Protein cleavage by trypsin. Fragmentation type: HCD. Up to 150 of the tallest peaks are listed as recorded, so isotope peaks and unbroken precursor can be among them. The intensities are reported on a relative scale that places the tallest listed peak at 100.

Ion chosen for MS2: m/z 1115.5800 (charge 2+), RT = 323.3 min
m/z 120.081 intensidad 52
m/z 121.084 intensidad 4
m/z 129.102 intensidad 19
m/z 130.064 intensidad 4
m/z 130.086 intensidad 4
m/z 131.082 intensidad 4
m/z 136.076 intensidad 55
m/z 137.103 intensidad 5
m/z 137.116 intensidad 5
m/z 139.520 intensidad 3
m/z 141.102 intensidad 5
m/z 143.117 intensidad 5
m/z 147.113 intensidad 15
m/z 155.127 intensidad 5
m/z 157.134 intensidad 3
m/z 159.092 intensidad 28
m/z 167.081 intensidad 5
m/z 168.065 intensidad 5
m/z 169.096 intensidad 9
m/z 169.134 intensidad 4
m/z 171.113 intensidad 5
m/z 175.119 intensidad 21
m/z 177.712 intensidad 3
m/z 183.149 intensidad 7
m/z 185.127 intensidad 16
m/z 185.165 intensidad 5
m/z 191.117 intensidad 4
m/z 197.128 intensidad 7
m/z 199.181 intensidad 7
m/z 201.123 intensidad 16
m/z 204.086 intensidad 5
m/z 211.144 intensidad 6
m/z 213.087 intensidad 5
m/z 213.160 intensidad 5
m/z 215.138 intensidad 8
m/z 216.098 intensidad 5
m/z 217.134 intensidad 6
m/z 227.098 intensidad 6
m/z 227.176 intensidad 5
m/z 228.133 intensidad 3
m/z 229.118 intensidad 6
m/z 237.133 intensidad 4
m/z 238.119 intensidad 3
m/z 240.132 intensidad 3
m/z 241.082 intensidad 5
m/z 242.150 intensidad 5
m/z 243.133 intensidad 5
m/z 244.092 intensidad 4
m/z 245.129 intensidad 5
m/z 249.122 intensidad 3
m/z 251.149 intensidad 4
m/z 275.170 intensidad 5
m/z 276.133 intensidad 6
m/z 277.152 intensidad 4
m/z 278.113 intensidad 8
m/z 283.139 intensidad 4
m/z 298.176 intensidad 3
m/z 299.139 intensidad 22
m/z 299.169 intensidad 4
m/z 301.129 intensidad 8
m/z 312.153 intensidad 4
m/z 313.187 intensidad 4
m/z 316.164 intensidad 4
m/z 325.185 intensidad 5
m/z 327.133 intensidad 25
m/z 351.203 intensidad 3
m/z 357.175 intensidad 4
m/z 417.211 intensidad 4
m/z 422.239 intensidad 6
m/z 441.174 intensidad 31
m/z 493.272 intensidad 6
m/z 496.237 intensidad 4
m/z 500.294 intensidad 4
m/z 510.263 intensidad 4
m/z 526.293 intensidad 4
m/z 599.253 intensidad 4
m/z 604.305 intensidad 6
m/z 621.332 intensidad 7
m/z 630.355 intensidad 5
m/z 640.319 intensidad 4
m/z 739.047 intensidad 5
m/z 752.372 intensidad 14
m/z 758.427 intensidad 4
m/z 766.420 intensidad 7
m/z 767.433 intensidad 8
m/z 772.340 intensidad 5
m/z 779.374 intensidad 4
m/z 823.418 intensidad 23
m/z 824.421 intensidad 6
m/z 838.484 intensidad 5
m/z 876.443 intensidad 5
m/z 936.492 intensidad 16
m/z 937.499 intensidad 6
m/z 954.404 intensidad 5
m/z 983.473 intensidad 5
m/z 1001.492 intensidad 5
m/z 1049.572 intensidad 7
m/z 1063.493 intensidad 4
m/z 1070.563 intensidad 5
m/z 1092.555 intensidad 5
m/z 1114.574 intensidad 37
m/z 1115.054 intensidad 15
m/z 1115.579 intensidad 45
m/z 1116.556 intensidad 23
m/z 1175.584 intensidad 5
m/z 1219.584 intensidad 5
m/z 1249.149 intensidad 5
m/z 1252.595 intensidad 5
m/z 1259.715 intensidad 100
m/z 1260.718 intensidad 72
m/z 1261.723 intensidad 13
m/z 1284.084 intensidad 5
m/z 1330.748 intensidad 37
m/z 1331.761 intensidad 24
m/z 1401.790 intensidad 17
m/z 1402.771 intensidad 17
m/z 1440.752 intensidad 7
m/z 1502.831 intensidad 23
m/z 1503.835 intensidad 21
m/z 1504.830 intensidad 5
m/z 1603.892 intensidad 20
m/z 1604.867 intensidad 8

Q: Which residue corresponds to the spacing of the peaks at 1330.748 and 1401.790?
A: Between the peaks lies a gap of 71.042, matching alanine (A), for which the residue mass is 71.037.

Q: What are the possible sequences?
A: YYNWTTAAPLLLAMQAFQK
Reliability: 90%

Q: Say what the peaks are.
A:
1259.715 → y11
1260.718 → y11 M+1
136.076 → immonium Y
120.081 → immonium F
1330.748 → y12
441.174 → b3
159.092 → immonium W
327.133 → b2
1331.761 → y12 M+1
823.418 → y7
1502.831 → y14
299.139 → a2
1503.835 → y14 M+1
1603.892 → y15
129.102 → y1-H2O
1401.790 → y13
185.127 → int(LA)
936.492 → y8
147.113 → y1
752.372 → y6
1261.723 → y11 M+2
169.096 → int(AP)
301.129 → int(NW)
278.113 → int(YN)
621.332 → y5
1049.572 → y9
183.149 → int(PL-CO)
199.181 → int(LL-CO)
276.133 → int(FQ)
422.239 → y3
824.421 → y7 M+1
493.272 → y4
211.144 → int(PL)
937.499 → y8 M+1
604.305 → y5-NH3
141.102 → int(AP-CO)
1504.830 → y14 M+2
954.404 → b8-NH3
227.176 → int(LL)
630.355 → y11²⁺
275.170 → y2
121.084 → immonium F M+1
130.086 → y1-NH3
240.132 → int(AAP)
157.134 → int(LA-CO)

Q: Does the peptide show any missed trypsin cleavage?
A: No, none.

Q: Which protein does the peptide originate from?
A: Phosphatidate phosphatase LPIN1 (LPIN1, Q14693), residues 513 to 531.

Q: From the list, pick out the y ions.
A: y1, y2, y3, y4, y5, y6, y7, y8, y9, y11, y12, y13, y14 and y15.